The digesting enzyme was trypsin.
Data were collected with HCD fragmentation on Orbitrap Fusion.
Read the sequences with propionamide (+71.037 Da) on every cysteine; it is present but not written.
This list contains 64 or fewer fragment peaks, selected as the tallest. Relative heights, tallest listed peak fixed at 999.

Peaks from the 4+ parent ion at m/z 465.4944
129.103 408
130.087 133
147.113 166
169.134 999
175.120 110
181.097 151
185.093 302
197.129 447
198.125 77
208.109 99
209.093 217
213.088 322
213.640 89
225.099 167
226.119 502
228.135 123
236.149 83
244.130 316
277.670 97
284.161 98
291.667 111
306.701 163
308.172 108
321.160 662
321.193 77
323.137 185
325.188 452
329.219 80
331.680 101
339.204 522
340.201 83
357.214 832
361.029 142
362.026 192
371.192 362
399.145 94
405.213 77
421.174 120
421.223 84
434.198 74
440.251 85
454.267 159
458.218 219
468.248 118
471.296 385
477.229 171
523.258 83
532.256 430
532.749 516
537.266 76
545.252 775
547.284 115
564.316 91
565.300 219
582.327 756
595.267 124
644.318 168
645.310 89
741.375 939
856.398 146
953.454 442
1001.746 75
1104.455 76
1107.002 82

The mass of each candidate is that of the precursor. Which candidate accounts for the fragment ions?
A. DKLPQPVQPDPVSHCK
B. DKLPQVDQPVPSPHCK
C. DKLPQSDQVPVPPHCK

A

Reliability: 0.99
Fragment matches: y1 = 147.113, y2 = 321.160, y3 = 458.218, y4 = 545.252, y5 = 644.318, y6 = 741.375, y6++ = 371.192, y7 = 856.398, y8 = 953.454, y8++ = 477.229, b2 = 244.130, b3 = 357.214, b4 = 454.267, b5 = 582.327, b5++ = 291.667, y1-H2O = 129.103, y1-NH3 = 130.087, y9-H2O++ = 532.256, y9-NH3++ = 532.749, b2-H2O = 226.119, b3-H2O = 339.204, b5-H2O = 564.316, b5-NH3 = 565.300, b6-NH3++ = 331.680, a3 = 329.219, internal PV-CO = 169.134, internal PD-CO = 185.093, internal PV = 197.129, internal PD = 213.088, internal SH = 225.099, internal VQ = 228.135, internal PVS = 284.161, internal QPV = 325.188, internal SHC = 399.145, internal PVSH = 421.223, internal PVQPD = 537.266, internal PVSHC = 595.267